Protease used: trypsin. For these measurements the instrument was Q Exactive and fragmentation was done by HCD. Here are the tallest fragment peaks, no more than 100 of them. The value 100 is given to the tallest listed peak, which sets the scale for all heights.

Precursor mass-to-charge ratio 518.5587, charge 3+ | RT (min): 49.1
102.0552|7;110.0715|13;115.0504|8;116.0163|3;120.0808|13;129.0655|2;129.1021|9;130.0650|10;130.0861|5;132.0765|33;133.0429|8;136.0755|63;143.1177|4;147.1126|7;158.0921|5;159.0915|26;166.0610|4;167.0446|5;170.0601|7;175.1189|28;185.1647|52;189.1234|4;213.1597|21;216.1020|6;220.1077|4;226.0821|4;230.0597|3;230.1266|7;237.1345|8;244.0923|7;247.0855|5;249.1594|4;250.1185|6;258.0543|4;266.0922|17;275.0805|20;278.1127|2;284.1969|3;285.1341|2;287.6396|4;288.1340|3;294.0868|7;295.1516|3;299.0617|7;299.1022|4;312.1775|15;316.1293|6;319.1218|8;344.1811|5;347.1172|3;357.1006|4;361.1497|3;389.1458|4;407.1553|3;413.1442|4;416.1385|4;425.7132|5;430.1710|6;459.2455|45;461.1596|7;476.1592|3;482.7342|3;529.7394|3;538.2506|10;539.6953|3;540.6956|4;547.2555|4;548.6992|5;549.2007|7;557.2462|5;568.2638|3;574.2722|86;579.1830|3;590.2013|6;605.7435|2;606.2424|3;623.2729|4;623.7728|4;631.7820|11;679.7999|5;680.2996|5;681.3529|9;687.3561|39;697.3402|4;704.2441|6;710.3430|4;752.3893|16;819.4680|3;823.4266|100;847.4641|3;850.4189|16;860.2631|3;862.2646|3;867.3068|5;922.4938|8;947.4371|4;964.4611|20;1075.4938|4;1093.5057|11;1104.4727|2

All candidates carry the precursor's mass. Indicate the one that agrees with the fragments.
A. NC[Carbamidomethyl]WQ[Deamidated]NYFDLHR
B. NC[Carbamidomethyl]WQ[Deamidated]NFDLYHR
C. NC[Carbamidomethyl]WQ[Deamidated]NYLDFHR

Best fit: C

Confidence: confident, 99%
Fragment ions: H immonium 110.0715; F immonium 120.0808; C(cam) immonium 133.0429; Y immonium 136.0755; y1-17 158.0921; W immonium 159.0915; y1 175.1189; y3^2+ 230.1266; internal Q[Deamidated]N 244.0923; a2 247.0855; internal NY-28 250.1185; b2-17 258.0543; b2 275.0805; internal NY 278.1127; internal FH 285.1341; y4^2+ 287.6396; internal WQ[Deamidated]-28 288.1340; y2-17 295.1516; y2 312.1775; internal WQ[Deamidated] 316.1293; internal C[Carbamidomethyl]W-28 319.1218; y5^2+ 344.1811; internal C[Carbamidomethyl]W 347.1172; internal Q[Deamidated]NY 407.1553; y6^2+ 425.7132; internal WQ[Deamidated]N 430.1710; y3 459.2455; b3 461.1596; internal C[Carbamidomethyl]WQ[Deamidated] 476.1592; y7^2+ 482.7342; y8-18^2+ 538.2506; y8^2+ 547.2555; y4-17 557.2462; y4 574.2722; b4 590.2013; y9-17^2+ 631.7820; y5 687.3561; b5 704.2441; y6 850.4189; b6 867.3068; y7-17 947.4371; y7 964.4611; y8-18 1075.4938; y8 1093.5057